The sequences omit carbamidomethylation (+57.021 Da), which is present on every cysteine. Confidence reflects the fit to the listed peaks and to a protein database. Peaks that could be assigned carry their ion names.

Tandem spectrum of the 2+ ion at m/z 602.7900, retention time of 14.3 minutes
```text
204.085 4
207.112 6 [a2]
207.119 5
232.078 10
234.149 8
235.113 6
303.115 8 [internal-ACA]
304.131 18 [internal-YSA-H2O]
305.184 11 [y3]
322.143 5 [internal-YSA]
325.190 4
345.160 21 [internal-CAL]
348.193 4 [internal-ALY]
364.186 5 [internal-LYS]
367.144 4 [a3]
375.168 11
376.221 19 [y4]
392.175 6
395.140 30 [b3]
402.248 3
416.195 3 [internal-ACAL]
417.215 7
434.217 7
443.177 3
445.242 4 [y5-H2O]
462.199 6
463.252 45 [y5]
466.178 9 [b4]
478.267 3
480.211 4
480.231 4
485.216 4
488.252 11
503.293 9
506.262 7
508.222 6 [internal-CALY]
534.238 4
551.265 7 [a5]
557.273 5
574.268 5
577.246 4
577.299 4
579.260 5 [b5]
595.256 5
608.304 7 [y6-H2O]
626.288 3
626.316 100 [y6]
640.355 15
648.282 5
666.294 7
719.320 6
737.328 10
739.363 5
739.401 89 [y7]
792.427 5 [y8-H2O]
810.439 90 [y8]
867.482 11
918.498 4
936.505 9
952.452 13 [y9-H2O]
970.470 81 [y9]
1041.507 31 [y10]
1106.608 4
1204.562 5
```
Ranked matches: {"YACALYSAASK": "almost certain, 99%"}
PTMs: only the fixed ones | Intensity explained: 73% | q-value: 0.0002 | Neutral mass: 1203.565 Da

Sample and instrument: Digestion was done with trypsin. Spectra were acquired on timsTOF Pro.